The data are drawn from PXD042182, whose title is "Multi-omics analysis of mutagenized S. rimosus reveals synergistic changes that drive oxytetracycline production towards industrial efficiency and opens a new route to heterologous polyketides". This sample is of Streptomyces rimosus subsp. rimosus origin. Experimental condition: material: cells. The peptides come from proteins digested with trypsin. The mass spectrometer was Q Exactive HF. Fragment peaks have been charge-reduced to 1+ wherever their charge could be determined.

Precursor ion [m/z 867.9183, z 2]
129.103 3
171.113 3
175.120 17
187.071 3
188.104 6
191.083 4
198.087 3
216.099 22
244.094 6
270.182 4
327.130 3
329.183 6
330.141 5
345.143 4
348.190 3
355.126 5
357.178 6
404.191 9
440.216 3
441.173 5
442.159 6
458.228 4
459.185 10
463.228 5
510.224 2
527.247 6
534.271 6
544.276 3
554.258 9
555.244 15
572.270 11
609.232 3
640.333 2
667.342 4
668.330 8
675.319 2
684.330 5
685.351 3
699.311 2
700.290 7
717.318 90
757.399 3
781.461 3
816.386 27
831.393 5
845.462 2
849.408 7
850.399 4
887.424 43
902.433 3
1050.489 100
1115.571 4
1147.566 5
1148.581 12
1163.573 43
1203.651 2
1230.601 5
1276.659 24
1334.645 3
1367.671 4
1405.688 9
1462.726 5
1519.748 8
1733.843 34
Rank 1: NTGGELIYAVPSEGGDR, almost certain
Modifications: none; Molecular formula: C73H115N21O28; Error: +0.0 ppm; Species: Streptomyces rimosus; Observed mass: 1733.822 Da; Order not shown by the fragments: N1-T2, S12-E13, G14-D16
Matched peaks: y1 (175.120), y4 (404.191), y7 (717.318), y8 (816.386), y9 (887.424), y10 (1050.489), y11 (1163.573), y12 (1276.659), y13 (1405.688), y14 (1462.726), y15 (1519.748), b2 (216.099), b4 (330.141), b5 (459.185), b6 (572.270), b7 (685.351), b11 (1115.571), y7-H2O (699.311), y7-NH3 (700.290), b2-H2O (198.087), b5-H2O (441.173), b5-NH3 (442.159), b6-H2O (554.258), b6-NH3 (555.244), b7-H2O (667.342), b7-NH3 (668.330), b8-NH3 (831.393), b9-NH3 (902.433), a2 (188.104), a6 (544.276), int AV (171.113), int GE (187.071), int GGE (244.094), int TGGE (345.143), int IYA (348.190), int GGEL (357.178)